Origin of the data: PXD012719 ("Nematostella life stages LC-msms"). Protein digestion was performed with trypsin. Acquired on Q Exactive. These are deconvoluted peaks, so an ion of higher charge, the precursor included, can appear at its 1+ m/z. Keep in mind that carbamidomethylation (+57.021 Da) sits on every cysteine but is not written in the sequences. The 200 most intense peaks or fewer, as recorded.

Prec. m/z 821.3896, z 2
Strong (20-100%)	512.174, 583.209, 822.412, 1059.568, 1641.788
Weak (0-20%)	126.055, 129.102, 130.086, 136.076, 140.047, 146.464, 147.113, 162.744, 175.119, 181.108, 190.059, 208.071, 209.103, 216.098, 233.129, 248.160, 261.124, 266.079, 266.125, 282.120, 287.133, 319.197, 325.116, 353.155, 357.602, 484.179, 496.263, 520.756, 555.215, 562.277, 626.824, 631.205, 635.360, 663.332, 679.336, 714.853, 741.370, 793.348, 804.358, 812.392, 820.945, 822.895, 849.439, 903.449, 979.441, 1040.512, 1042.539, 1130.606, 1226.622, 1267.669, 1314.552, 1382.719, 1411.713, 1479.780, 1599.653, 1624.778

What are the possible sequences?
{"DDSGHAPLSVTQDATK": "99%"}

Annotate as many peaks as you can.
129.102 -> y1-H2O, 130.086 -> y1-NH3, 147.113 -> y1, 181.108 -> int HA-CO, 209.103 -> int HA, 248.160 -> y2, 266.125 -> int GHA, 282.120 -> int SGH, 319.197 -> y3, 353.155 -> int SGHA, 484.179 -> a5, 512.174 -> b5, 555.215 -> a6, 562.277 -> y5, 583.209 -> b6, 663.332 -> y6, 793.348 -> b8, 812.392 -> prec-H2O(2+), 849.439 -> y8, 979.441 -> b10, 1042.539 -> y10-NH3, 1059.568 -> y10, 1130.606 -> y11, 1267.669 -> y12, 1411.713 -> y14

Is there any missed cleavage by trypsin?
Zero.

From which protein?
Amino acid transporter transmembrane domain-containing protein (NEMVEDRAFT_v1g197940, A7RJA4), residues 171 to 186.